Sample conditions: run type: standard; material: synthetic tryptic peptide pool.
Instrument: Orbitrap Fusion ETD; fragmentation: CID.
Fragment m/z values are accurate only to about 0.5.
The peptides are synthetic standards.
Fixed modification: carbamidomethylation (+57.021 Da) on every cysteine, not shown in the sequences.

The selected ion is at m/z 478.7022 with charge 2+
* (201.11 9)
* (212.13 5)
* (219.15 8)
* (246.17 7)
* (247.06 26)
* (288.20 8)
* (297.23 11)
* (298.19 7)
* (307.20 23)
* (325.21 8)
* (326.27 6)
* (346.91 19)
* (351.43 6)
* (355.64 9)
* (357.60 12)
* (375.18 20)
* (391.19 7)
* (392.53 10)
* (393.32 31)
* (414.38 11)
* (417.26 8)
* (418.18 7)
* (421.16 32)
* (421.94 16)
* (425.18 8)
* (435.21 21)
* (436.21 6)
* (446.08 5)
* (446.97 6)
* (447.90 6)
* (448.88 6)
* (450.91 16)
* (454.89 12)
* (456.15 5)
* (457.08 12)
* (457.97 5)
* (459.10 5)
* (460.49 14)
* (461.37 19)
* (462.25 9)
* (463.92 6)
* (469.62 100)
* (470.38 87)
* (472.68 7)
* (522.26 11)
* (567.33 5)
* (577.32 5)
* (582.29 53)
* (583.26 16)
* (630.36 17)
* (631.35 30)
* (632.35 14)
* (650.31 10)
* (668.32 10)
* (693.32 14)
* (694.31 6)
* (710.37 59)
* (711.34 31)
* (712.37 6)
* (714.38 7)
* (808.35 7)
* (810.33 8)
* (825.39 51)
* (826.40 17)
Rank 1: MDQFQCK
Confidence: 0.99
Not ruled out: -
Formula: C39H61N11O13S2; Calculated monoisotopic mass: 955.3892 Da; Intensity explained: 48%; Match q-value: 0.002
Peaks accounted for: y2 = 307.20, y3 = 435.21, y4 = 582.29, y5 = 710.37, y6 = 825.39, b2 = 247.06, b3 = 375.18, b4 = 522.26, b5 = 650.31, b6 = 810.33, y3-H2O = 417.26, y5-NH3 = 693.32, y6-NH3 = 808.35, a2 = 219.15, p-H2O++ = 469.62, y3 13C = 436.21, y4 13C = 583.26, y5-NH3 13C = 694.31, y5 13C = 711.34, y6 13C = 826.40